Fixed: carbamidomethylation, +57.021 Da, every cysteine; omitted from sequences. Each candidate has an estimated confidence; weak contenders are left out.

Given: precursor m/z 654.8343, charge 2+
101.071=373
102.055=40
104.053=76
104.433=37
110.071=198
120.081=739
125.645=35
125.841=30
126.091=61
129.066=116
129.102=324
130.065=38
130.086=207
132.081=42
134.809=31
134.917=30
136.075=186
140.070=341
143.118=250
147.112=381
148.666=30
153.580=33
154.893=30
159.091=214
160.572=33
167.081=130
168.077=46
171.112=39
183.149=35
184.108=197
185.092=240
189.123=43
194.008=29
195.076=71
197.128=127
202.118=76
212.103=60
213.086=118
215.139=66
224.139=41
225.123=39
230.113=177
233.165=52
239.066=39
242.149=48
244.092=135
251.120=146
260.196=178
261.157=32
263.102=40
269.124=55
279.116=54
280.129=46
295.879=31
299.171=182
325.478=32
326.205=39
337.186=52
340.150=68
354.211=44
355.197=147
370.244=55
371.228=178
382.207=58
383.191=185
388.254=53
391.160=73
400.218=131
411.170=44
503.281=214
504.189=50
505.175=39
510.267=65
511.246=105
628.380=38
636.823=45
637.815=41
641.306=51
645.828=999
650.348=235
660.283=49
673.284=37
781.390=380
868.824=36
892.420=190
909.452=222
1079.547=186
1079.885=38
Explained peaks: 147.112 y1+ +K | 260.196 y2+ +L | 388.254 y3+ +Q | 503.281 y4+ +D | 650.348 y5+ +F | 781.390 y6+ +M | 909.452 y7+ +Q | 1079.547 y9+ +GL | 230.113 b2+ +QT | 400.218 b4+ +GL | 129.102 y1-H2O+ | 130.086 y1-NH3+ | 370.244 y3-H2O+ | 371.228 y3-NH3+ | 892.420 y7-NH3+ | 212.103 b2-H2O+ | 213.086 b2-NH3+ | 269.124 b3-H2O+ | 382.207 b4-H2O+ | 383.191 b4-NH3+ | 510.267 b5-H2O+ | 511.246 b5-NH3+ | 641.306 b6-H2O+ | 101.071 a1+ | 202.118 a2+ | 645.828 prec-H2O++ | 143.118 GL-CO internal | 171.112 GL internal | 242.149 LQ internal | 244.092 DQ internal | 251.120 MF-CO internal | 263.102 FD internal | 279.116 MF internal | 299.171 GLQ internal | 391.160 FDQ internal | 104.053 imm. M | 120.081 imm. F
Proposed sequence: QTGLQMFDQLK (high)
Mods: none
Molecular formula: C57H93N15O18S
Theoretical neutral mass: 1307.6544 Da
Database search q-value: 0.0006
Specificity: one end was not made by the enzyme
Order not fixed by the main ion series: Q1-T2, G3-L4

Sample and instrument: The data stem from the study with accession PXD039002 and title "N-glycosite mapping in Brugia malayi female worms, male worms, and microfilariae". Organism of origin: Brugia malayi. The study maps N-linked glycosylation sites across the proteome of the filarial parasite Brugia malayi at three host stages: adult female worms, adult male worms and microfilariae. Tryptic peptides were deglycosylated with PNGase F in 18O water, either without enrichment (total) or after Fbs1-GYR enrichment of N-glycopeptides. Each stage sample was a pooled lysate analysed in technical triplicate. Experimental condition: material: whole worms; time: adult female; treatment: PNGase F deglycosylation in 18O water; extract: total tryptic peptides (no enrichment). Proteolysis was carried out with trypsin. The fragmentation method was HCD, and the measurements were made on Q Exactive.